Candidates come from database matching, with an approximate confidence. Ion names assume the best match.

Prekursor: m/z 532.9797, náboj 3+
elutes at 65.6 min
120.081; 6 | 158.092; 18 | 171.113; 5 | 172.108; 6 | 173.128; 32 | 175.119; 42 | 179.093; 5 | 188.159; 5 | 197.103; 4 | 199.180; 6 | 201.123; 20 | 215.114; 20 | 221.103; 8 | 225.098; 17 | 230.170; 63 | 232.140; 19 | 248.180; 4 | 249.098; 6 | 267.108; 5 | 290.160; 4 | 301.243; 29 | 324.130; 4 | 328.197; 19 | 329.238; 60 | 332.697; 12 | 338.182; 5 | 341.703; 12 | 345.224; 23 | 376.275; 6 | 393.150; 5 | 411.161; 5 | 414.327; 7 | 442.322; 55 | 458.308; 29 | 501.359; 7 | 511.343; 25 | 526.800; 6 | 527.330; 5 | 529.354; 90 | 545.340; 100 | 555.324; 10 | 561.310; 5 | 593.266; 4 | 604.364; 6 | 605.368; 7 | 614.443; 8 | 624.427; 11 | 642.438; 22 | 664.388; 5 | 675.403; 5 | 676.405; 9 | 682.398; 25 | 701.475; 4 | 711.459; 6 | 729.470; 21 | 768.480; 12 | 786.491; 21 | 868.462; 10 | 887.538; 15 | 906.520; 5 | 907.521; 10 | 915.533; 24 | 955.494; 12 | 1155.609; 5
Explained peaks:
175.12 → y1 +R
232.14 → y2 +G
345.22 → y3 +I
458.31 → y4 +I
545.34 → y5 +S
682.40 → y6 +H
341.70 → y6++
868.46 → y8 +GE
955.49 → y9 +S
1155.61 → y11 +SL
329.24 → b1 +[TMT6plex]-V
442.32 → b2 +I
529.35 → b3 +S
642.44 → b4 +L
729.47 → b5 +S
786.49 → b6 +G
915.53 → b7 +E
526.80 → b8++ +H
158.09 → y1-NH3
215.11 → y2-NH3
328.20 → y3-NH3
527.33 → y5-H2O
664.39 → y6-H2O
332.70 → y6-H2O++
511.34 → b3-H2O
624.43 → b4-H2O
711.46 → b5-H2O
768.48 → b6-H2O
561.31 → b9-H2O++
301.24 → a1
414.33 → a2
501.36 → a3
614.44 → a4
701.48 → a5
887.54 → a7
171.11 → internal IG
173.13 → internal IS-CO
197.10 → internal HS-CO
201.12 → internal IS
225.10 → internal HS
249.10 → internal EH-H2O
267.11 → internal EH
324.13 → internal GEH
338.18 → internal HSI
411.16 → internal SGEH
230.17 → whole tag
Peptide: [TMT6plex]-VISLSGEHSIIGR
Match probability: 99%
Modifications: a TMT 6/10/11-plex tag on the N-terminus | Chemical formula: C67[13C]4H122N19[15N]O21 | Cleavages seen: 12 of 12 | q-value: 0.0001 | Source protein: Superoxide dismutase [Cu-Zn] (Sod1, P08228) | Protein positions: 104-116 | Species: Mus musculus | Observed mass: 1595.917 Da

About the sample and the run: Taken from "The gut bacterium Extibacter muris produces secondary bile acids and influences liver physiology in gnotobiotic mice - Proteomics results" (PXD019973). The sample was sourced from Mus musculus. Sample conditions: material: liver. The proteins had been digested by trypsin. Spectra from Q Exactive HF.